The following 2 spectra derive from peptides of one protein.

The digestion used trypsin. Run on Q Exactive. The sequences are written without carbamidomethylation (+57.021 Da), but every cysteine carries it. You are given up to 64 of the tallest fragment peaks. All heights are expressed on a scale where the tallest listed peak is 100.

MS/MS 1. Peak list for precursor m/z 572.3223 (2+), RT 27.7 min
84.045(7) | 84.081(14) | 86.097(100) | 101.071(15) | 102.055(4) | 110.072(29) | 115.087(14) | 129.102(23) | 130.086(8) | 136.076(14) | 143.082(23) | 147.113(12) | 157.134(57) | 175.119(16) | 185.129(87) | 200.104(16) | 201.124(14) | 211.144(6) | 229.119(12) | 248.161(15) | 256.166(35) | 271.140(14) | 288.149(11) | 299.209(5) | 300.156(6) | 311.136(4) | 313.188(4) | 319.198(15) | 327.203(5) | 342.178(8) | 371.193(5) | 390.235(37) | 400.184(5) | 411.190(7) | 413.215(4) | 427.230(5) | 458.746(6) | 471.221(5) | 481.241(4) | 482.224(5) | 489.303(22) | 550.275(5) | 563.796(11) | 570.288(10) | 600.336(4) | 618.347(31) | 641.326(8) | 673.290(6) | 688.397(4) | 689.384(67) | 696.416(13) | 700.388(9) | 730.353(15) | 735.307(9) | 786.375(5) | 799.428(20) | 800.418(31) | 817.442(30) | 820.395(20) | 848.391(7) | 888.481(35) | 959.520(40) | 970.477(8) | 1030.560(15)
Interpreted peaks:
86.097	immonium L/I
185.129	b2
689.384	y7
157.134	a2
959.520	y10
390.235	y4
888.481	y9
256.166	b3
618.347	y6
800.418	y8-17
817.442	y8
143.082	int. AA
129.102	y1-18
489.303	y5
799.428	y8-18
200.104	int. AQ
319.198	y3
248.161	y2
1030.560	y11
101.071	immonium Q
84.081	immonium K-17
201.124	int. Q[Deamidated]V-28
271.140	int. AAQ
115.087	int. AA-28
229.119	int. Q[Deamidated]V
147.113	y1
342.178	int. AAAQ
130.086	y1-17
84.045	immonium Q-17
300.156	int. AQ[Deamidated]V
299.209	a4
400.184	int. AQAQ[Deamidated]
327.203	b4
371.193	int. AQ[Deamidated]VA
600.336	y6-18
Peptide: LAAAQAQ[Deamidated]VAATK - 99%

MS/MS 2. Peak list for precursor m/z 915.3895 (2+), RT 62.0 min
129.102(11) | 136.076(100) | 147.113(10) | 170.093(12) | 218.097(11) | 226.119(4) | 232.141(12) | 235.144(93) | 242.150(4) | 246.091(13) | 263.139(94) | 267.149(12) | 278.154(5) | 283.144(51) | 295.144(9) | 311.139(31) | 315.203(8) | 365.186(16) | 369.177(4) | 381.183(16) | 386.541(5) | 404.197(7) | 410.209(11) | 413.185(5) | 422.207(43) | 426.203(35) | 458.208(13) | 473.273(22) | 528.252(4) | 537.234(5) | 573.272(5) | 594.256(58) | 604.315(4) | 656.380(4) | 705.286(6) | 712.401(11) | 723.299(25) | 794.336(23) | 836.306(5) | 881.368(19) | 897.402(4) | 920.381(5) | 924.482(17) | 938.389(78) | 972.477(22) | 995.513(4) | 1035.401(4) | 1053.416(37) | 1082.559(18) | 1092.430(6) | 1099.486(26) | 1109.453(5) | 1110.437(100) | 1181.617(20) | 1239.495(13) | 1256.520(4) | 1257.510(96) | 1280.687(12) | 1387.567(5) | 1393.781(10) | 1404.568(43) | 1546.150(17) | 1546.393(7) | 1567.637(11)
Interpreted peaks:
1110.437	y12
136.076	immonium Y
1257.510	y13
263.139	b2
235.144	a2
938.389	y10
594.256	y6
283.144	int. YF-28
1404.568	y14
422.207	y4
1053.416	y11
426.203	b3
311.139	int. YF
723.299	y7
794.336	y8
881.368	y9
365.186	y3
1239.495	y13-18
458.208	int. YFF
267.149	int. FF-28
1567.637	y15
410.209	int. VYF
129.102	y1-18
147.113	y1
295.144	int. FF
404.197	y4-18
1092.430	y12-18
705.286	y7-18
537.234	y5
920.381	y10-18
278.154	y2
573.272	b4
1035.401	y11-18
Peptide: YVYFFGN[Deamidated]GSAEGDGSMK - 99%

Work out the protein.
Pyruvate, phosphate dikinase (ppdK, A0A0B7GVS2, Treponema phagedenis).

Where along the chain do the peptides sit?
YVYFFGNGSAEGDGSMK (6-22), LAAAQAQVAATK (884-895).

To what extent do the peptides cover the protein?
Together they cover 29 out of 896 residues (3%).